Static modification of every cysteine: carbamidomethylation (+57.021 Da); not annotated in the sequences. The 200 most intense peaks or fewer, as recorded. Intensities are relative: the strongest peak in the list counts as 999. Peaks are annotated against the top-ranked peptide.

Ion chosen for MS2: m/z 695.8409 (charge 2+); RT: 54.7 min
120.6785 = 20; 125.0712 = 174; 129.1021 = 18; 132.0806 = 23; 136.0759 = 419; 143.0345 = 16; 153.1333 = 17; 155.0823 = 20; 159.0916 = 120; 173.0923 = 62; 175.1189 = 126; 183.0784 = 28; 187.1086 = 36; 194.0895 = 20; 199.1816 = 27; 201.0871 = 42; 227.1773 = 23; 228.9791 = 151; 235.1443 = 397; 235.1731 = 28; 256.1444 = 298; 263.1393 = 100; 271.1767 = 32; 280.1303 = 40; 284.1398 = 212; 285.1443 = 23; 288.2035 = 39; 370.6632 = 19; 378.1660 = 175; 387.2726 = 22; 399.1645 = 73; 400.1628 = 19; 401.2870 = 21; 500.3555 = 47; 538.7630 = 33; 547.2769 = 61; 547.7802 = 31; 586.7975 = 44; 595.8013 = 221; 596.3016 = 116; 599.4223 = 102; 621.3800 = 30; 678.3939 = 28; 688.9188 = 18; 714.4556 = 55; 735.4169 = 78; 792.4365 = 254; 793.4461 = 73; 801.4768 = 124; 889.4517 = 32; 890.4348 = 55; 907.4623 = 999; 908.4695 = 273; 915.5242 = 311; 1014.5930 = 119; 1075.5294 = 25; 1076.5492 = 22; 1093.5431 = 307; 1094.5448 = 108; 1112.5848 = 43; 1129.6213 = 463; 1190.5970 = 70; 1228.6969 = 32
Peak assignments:
175.1189	y1
288.2035	y2
401.2870	y3
678.3939	y6
735.4169	y7
792.4365	y8
907.4623	y9
1093.5431	y10
547.2769	y10²⁺
1190.5970	y11
595.8013	y11²⁺
201.0871	b2
271.1767	y2-NH3
890.4348	y9-NH3
538.7630	y10-NH3²⁺
183.0784	b2-H2O
280.1303	b3-H2O
173.0923	a2
199.1816	int. II-CO
227.1773	int. II
256.1444	int. PW-CO
284.1398	int. PW
399.1645	int. PWN[Deamidated]
136.0759	imm(Y)
159.0916	imm(W)
285.1443	int. PW 13C
547.7802	y10²⁺ 13C
596.3016	y11²⁺ 13C
793.4461	y8 13C
908.4695	y9 13C
1094.5448	y10 13C
Interpretation: EAPWN[Deamidated]GGGGYIIR
Assignment confidence: near certain
Alternative assignments: n/a
Mods: deamidation on N5 | Calculated mass: 1389.6677 Da | Precursor mass error: -0.3 ppm | Share of listed intensity explained: 61% | Cleavages seen: 9 of 12 | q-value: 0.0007 | Precursor neutral mass: 1389.667 Da | Stretches of unproven order: E1-A2, G8-Y10

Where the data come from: Sample details: organism: Metallosphaera javensis; material: whole cells; treatment: none (host monoculture). Proteolysis: trypsin. Mass spectrometer: Orbitrap Exploris 480. Fragmentation method: HCD.